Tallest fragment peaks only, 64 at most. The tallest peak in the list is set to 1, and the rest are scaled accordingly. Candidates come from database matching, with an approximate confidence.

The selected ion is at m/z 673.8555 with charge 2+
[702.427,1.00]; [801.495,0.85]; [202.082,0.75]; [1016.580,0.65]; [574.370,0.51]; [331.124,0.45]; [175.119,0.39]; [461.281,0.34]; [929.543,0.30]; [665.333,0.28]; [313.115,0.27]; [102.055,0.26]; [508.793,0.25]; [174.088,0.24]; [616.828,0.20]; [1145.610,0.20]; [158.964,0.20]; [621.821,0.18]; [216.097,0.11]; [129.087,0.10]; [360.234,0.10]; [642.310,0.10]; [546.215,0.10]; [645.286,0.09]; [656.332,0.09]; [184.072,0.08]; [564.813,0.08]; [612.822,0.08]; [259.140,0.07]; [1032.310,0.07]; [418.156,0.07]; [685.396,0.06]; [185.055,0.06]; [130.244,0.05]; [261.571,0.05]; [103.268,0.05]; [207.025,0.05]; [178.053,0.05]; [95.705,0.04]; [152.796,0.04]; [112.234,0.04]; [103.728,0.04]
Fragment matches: 175.119 [y_1 +R], 360.234 [y_2 +K(+57.02)], 461.281 [y_3 +T], 574.370 [y_4 +L], 702.427 [y_5 +Q], 801.495 [y_6 +V], 929.543 [y_7 +Q], 1016.580 [y_8 +S], 508.793 [y_8²⁺], 1145.610 [y_9 +E], 616.828 [y_10²⁺ +S], 202.082 [b_2 +NS], 331.124 [b_3 +E], 418.156 [b_4 +S], 546.215 [b_5 +Q], 645.286 [b_6 +V], 685.396 [y_5-NH3], 564.813 [y_9-NH3²⁺], 184.072 [b_2-H2O], 185.055 [b_2-NH3], 313.115 [b_3-H2O], 174.088 [a_2], 665.333 [precursor-NH3²⁺], 216.097 [internal SQ], 102.055 [immonium E]
Suggested sequence: NSESQVQLTK(+57.02)R
Assignment confidence: probable
Molecular formula: C54H95N19O21 | Monoisotopic mass: 1345.6950 Da | Precursor mass error: +1.1 ppm | Matched intensity: 85% | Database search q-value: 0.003 | Stretches of unproven order: none

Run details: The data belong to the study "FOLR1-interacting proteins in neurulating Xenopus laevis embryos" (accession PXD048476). Organism of origin: Xenopus laevis. Protease: trypsin. The mass spectrometer was Q Exactive.